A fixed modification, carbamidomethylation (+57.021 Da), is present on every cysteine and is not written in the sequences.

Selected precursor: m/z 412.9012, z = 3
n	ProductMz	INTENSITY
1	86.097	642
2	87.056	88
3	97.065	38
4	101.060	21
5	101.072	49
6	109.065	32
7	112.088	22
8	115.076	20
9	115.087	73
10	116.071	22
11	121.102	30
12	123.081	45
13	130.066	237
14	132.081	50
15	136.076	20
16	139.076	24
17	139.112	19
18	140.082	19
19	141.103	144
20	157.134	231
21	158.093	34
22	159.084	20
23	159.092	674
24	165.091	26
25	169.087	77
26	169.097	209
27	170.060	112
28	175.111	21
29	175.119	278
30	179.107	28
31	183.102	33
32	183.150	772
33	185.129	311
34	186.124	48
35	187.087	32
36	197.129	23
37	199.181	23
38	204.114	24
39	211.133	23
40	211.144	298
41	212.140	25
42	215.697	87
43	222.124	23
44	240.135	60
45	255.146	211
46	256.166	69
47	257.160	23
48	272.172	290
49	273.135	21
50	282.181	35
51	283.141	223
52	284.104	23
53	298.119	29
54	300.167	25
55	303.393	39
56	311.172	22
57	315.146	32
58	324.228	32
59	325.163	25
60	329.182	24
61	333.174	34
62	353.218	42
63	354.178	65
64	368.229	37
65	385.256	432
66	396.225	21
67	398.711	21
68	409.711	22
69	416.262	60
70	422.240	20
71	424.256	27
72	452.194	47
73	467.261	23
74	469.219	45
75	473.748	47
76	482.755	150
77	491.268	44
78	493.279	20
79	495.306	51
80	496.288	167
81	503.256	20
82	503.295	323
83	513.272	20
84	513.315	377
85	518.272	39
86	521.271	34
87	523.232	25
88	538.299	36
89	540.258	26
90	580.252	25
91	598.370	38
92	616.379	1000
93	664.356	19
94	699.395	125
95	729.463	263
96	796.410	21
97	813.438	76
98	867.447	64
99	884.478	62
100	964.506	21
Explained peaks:
y1	175.119
y2	272.172
y3	385.256
y4	513.315
y4++	257.160
y5	699.395
y6	813.438
y7	884.478
y8++	491.268
b2	185.129
b3	256.166
b4	353.218
b5	424.256
b6	538.299
y1-NH3	158.093
y2-NH3	255.146
y3-NH3	368.229
y4-H2O	495.306
y4-NH3	496.288
y6-NH3	796.410
y6-NH3++	398.711
y7-NH3	867.447
y8-NH3	964.506
y8-NH3++	482.755
y9-NH3++	518.272
b6-NH3	521.271
a2	157.134
internal AP-CO	141.103
internal AP	169.097
internal LP-CO	183.150
internal LP	211.144
internal AAP	240.135
internal PAN	283.141
internal AAPA	311.172
internal WQ	315.146
internal APAN	354.178
internal PANW	469.219
Imm-L/I	86.097
Imm-N	87.056
Imm-Q	101.072
Imm-R-NH3	112.088
Imm-W	159.092
What it could be:
  LAAPANWQLPR, probability 0.99
PTMs: none; Formula: C57H89N17O14; Theoretical neutral mass: 1235.6775 Da; Matched intensity: 65%; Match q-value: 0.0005; Protein match: Small ribosomal subunit protein eS4 (rps4e, P62428); Location: 13-23; Protein's organism: Methanococcus maripaludis; Precursor neutral mass: 1235.682 Da; Order not shown by the fragments: L1-A2

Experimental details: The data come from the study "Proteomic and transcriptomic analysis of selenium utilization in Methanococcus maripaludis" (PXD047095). Sample species: Methanococcus maripaludis. Experimental condition: strain: JJ (DSM 2067); genome: CP026606; material: cells; medium: McSe medium. Enzymatic digestion was performed using trypsin. Data were collected with HCD fragmentation on Q Exactive.